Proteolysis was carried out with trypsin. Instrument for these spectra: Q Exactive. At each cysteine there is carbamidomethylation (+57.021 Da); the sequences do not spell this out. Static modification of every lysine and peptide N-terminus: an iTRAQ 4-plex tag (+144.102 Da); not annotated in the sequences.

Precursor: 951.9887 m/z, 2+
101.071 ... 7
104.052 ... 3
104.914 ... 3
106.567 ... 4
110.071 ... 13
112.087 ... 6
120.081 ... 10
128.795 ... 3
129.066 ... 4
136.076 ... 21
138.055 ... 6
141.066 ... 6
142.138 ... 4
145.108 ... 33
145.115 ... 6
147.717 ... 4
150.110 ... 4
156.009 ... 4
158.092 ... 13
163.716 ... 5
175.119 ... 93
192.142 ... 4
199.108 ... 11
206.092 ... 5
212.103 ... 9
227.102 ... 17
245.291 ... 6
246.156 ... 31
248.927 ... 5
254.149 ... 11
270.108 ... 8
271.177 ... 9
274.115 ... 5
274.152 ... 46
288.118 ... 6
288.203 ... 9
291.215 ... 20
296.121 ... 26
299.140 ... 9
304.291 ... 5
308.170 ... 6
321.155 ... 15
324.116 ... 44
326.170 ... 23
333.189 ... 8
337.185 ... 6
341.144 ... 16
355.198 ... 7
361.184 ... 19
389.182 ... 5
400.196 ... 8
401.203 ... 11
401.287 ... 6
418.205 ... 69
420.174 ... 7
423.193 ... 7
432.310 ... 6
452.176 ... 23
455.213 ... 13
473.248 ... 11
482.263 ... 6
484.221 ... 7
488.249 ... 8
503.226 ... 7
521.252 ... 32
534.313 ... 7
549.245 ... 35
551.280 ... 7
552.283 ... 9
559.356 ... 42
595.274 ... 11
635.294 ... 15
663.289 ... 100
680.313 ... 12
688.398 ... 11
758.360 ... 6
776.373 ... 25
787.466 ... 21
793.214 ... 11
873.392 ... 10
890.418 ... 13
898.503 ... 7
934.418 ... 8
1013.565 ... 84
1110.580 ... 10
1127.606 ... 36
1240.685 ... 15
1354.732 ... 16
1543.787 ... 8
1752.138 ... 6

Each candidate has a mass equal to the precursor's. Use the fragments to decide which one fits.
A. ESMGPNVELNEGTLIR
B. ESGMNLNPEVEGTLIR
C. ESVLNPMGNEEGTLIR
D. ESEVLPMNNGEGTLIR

Final answer: B, ESGMNLNPEVEGTLIR. b and y ions matched to peaks: 9 for A, 17 for B, 7 for C and 7 for D.

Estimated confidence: high, 99%
Annotation: 104.052 is imm(M), 112.087 is imm(R-NH3), 145.108 is intact tag, 158.092 is y1-NH3+, 175.119 is y1+, 199.108 is int. PE-CO, 212.103 is int. NP, 227.102 is int. PE, 246.156 is a1+, 270.108 is int. EGT-H2O, 271.177 is y2-NH3+, 274.152 is b1+, 288.118 is int. EGT, 288.203 is y2+, 326.170 is int. PEV, 333.189 is a2+, 341.144 is int. NPE, 361.184 is b2+, 400.196 is b3-H2O+, 401.203 is int. EGTL, 401.287 is y3+, 418.205 is b3+, 455.213 is int. PEVE, 521.252 is a4+, 549.245 is b4+, 559.356 is y5+, 635.294 is a5+, 663.289 is b5+, 688.398 is y6+, 758.360 is b6-H2O+, 776.373 is b6+, 787.466 is y7+, 873.392 is b7-NH3+, 890.418 is b7+, 898.503 is y8-H2O+, 1013.565 is y9+, 1110.580 is y10-NH3+, 1127.606 is y10+, 1240.685 is y11+, 1354.732 is y12+